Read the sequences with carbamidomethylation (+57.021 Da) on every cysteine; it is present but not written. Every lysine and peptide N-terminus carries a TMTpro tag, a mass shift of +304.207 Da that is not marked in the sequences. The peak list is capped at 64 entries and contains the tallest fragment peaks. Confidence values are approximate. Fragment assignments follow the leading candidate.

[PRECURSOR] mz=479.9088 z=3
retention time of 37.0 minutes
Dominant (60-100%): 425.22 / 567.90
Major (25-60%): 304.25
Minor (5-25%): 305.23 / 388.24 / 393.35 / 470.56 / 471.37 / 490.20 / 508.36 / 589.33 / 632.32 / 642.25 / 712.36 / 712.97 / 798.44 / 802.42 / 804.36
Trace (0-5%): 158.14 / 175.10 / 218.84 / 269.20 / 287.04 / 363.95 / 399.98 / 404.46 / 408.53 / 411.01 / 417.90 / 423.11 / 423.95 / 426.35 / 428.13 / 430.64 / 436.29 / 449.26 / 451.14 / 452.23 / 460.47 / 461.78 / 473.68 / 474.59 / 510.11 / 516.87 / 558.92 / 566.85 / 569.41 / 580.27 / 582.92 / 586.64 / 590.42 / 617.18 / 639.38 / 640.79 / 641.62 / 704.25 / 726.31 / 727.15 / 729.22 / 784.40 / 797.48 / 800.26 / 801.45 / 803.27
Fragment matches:
y1: 175.10
y2: 304.25
b4²⁺: 425.22
b1: 452.23
y4: 490.20
b7²⁺: 567.90
y5: 589.33
y5 13C: 590.42
b8²⁺: 632.32
b3: 712.36
y6: 726.31
Best hit: FMEHVADER
Probability: 99%
Modifications: only the fixed ones | Formula: C56[13C]7H97N15[15N]2O19S | Calculated monoisotopic mass: 1436.7043 Da | Precursor error: +0.2 ppm | Bonds covered: 6 of 8 | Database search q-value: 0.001 | From protein: UbiE1 (Tmt1a, Q1XG79) | Organism: Mus musculus | Neutral mass: 1436.705 Da | Specificity: one end was not made by the enzyme | Order not shown by the fragments: M2-E3, A6-D7

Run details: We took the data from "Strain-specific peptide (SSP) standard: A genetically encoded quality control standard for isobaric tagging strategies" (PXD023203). The sample was taken from Mus musculus. Digested with trypsin. Mass spectrometer Orbitrap Eclipse, fragmentation CID. Fragments were measured at unit resolution, so match them within 0.5 m/z.